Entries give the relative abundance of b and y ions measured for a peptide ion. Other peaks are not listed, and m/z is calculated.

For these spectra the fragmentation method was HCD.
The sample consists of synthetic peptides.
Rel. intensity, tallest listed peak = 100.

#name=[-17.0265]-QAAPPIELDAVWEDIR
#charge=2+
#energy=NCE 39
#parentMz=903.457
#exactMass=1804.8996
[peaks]
175.119 Th / 30 <y(1)>
288.203 Th / 100 <y(2)>
351.166 Th / 22 <b(4)>
403.230 Th / 9 <y(3)>
532.273 Th / 6 <y(4)>
718.352 Th / 22 <y(5)>
776.904 Th / 8 <y(13)^2>
817.420 Th / 8 <y(6)>
888.457 Th / 29 <y(7)>
1003.484 Th / 21 <y(8)>
1116.568 Th / 24 <y(9)>
1245.611 Th / 32 <y(10)>
1358.695 Th / 8 <y(11)>
1455.748 Th / 22 <y(12)>
$$$$

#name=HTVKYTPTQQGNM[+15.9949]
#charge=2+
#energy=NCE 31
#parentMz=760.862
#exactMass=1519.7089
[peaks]
166.053 Th / 66 <y(1)>
239.114 Th / 85 <b(2)>
280.096 Th / 46 <y(2)>
337.118 Th / 47 <y(3)>
338.182 Th / 15 <b(3)>
465.176 Th / 25 <y(4)>
466.277 Th / 21 <b(4)>
592.807 Th / 22 <b(10)^2>
629.341 Th / 29 <b(5)>
678.339 Th / 64 <b(12)^2>
730.388 Th / 91 <b(6)>
791.335 Th / 100 <y(7)>
892.383 Th / 17 <y(8)>
928.489 Th / 18 <b(8)>
1056.547 Th / 44 <b(9)>
1184.606 Th / 42 <b(10)>
1241.627 Th / 19 <b(11)>
1282.610 Th / 28 <y(11)>
1383.657 Th / 21 <y(12)>
$$$$

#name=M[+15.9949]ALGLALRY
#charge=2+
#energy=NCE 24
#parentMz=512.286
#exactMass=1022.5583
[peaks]
182.081 Th / 44 <y(1)>
219.080 Th / 45 <b(2)>
332.164 Th / 46 <b(3)>
338.182 Th / 8 <y(2)>
389.185 Th / 9 <b(4)>
403.250 Th / 2 <y(7)^2>
421.749 Th / 21 <b(8)^2>
451.266 Th / 10 <y(3)>
502.269 Th / 10 <b(5)>
522.303 Th / 33 <y(4)>
573.307 Th / 4 <b(6)>
635.388 Th / 17 <y(5)>
686.391 Th / 3 <b(7)>
692.409 Th / 100 <y(6)>
805.493 Th / 55 <y(7)>
842.492 Th / 22 <b(8)>
$$$$

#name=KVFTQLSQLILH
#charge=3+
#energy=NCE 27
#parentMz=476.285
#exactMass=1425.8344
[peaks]
156.077 Th / 59 <y(1)>
228.171 Th / 6 <b(2)>
248.168 Th / 6 <y(4)^2>
269.161 Th / 50 <y(2)>
302.676 Th / 14 <b(5)^2>
312.197 Th / 6 <y(5)^2>
355.713 Th / 15 <y(6)^2>
359.218 Th / 9 <b(6)^2>
375.239 Th / 11 <b(3)>
382.245 Th / 44 <y(3)>
402.734 Th / 24 <b(7)^2>
412.255 Th / 4 <y(7)^2>
466.764 Th / 2 <b(8)^2>
476.287 Th / 21 <b(4)>
495.329 Th / 73 <y(4)>
523.306 Th / 2 <b(9)^2>
526.809 Th / 2 <y(9)^2>
604.345 Th / 100 <b(5)>
623.388 Th / 43 <y(5)>
710.420 Th / 73 <y(6)>
717.429 Th / 41 <b(6)>
804.461 Th / 8 <b(7)>
823.504 Th / 14 <y(7)>
932.520 Th / 10 <b(8)>
1045.604 Th / 1 <b(9)>
$$$$